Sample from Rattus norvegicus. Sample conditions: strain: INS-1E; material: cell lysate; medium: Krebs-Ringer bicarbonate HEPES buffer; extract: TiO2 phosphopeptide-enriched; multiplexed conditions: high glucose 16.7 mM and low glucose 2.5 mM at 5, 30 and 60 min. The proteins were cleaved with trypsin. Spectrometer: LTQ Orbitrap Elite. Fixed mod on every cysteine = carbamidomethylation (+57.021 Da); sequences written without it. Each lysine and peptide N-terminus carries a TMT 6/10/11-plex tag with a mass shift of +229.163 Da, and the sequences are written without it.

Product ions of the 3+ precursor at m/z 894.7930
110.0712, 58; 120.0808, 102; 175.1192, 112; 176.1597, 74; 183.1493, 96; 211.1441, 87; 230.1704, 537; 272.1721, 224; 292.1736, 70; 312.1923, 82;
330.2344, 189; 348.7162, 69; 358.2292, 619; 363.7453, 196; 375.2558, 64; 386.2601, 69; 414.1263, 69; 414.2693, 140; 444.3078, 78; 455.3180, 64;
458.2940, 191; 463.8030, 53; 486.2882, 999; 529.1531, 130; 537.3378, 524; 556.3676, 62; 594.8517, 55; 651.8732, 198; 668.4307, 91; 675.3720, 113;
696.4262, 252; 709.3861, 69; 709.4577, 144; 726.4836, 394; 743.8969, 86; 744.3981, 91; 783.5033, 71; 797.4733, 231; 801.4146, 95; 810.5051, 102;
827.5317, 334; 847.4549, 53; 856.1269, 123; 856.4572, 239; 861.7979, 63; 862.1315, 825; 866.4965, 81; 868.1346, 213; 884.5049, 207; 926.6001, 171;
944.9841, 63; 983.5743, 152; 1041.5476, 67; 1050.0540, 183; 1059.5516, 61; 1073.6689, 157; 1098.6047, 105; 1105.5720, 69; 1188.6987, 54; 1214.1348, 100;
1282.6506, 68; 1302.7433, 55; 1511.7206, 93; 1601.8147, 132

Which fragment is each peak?
- y(1), 175.1192
- y(2), 272.1721
- y(4), 726.4836
- y(4)^2+, 363.7453
- y(5), 827.5317
- y(5)^2+, 414.2693
- y(6), 926.6001
- y(6)^2+, 463.8030
- y(7), 1073.6689
- y(7)^2+, 537.3378
- y(8), 1188.6987
- y(8)^2+, 594.8517
- y(9), 1302.7433
- y(9)^2+, 651.8732
- y(10)^2+, 709.3861
- b(1), 358.2292
- b(2), 486.2882
- b(4), 696.4262
- b(5), 797.4733
- b(6), 884.5049
- b(7), 983.5743
- b(8), 1098.6047
- y(4)-NH3, 709.4577
- y(5)-NH3, 810.5051
- y(11)-H3PO4^2+, 743.8969
- y(12)-H3PO4, 1601.8147
- y(12)-H3PO4^2+, 801.4146
- y(15)-H3PO4^2+, 944.9841
- y(17)-H3PO4^2+, 1050.0540
- b(6)-H2O, 866.4965
- b(10)-H3PO4, 1282.6506
- b(12)-H3PO4, 1511.7206
- a(1), 330.2344
- a(2), 458.2940
- a(4), 668.4307
- p-H3PO4^3+, 862.1315
- internal PL-CO, 183.1493
- internal PL, 211.1441
- internal PLT, 312.1923
- internal PK, 455.3180
- internal TPK, 556.3676
- immonium F, 120.0808
- cleaved tag, 230.1704
- y(11)-H3PO4^2+ 13C, 744.3981

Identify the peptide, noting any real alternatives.
QQPLTSVDS(ph)DNDFVTPKPR (0.99)

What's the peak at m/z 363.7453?
The ion at m/z 363.7453 is y(4)^2+, corresponding to the last 4 residues (PKPR), charge 2+.